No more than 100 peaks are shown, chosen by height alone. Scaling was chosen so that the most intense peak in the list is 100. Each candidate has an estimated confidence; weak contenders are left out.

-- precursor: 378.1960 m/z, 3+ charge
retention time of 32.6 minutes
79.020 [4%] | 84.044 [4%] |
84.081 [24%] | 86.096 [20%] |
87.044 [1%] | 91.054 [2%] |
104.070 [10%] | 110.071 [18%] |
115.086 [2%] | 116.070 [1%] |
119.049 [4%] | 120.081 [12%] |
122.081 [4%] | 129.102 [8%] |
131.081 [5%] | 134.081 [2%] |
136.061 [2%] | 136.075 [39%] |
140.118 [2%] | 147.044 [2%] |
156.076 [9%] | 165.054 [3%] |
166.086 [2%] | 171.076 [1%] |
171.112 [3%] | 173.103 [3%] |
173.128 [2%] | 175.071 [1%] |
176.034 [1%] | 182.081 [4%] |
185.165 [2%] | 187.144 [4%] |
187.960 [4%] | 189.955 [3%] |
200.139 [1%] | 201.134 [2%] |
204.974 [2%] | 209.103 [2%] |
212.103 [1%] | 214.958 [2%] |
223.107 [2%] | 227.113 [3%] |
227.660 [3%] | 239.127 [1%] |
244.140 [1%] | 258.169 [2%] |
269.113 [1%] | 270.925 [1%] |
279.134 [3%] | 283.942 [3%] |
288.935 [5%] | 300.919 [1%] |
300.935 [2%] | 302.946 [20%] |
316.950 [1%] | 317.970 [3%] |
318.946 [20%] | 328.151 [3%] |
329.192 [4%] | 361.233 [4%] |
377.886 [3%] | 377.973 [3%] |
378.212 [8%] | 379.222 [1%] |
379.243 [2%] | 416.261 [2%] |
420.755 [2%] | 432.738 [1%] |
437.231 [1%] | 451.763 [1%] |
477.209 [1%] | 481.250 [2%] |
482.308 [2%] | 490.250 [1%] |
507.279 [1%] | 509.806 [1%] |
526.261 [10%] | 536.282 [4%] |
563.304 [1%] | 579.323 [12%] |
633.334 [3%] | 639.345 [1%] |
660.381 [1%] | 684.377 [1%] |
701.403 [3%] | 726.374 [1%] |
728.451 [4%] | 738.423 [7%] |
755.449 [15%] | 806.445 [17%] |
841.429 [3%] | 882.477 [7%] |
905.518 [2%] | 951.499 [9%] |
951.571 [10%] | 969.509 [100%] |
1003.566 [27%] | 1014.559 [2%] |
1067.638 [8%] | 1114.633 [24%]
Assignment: YSRSLTRSY (prob. 0.99)
Modifications: none; Precursor error: -1.0 ppm; Backbone bonds with an ion: 7 of 8; Source protein: Endonuclease G, mitochondrial (ENDOG, Q14249); Taxon: Homo sapiens; Residues the ladder does not order: T6-R7
Explained peaks:
969.509	y8
136.075	imm Y
86.096	imm L/I
526.261	y4
951.499	b8
882.477	y7
182.081	y1
223.107	a2
477.209	b4-NH3
726.374	y6
432.738	b7²⁺
269.113	y2
639.345	y5

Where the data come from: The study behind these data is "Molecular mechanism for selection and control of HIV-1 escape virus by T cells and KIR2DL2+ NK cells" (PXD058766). The study covers Homo sapiens and Human immunodeficiency virus 1. The sample: strain: CD4.221-C*12:02; material: B lymphoblastoid cells; treatment: HIV-1 NL4-3 infection; genotype: virus wild type; time: 3 days post infection; extract: HLA class I peptides (W6/32 immunoprecipitation); fraction: odd fraction pool. Which protease was used? None; the peptides were measured undigested. Mass spectrometer: Q Exactive HF.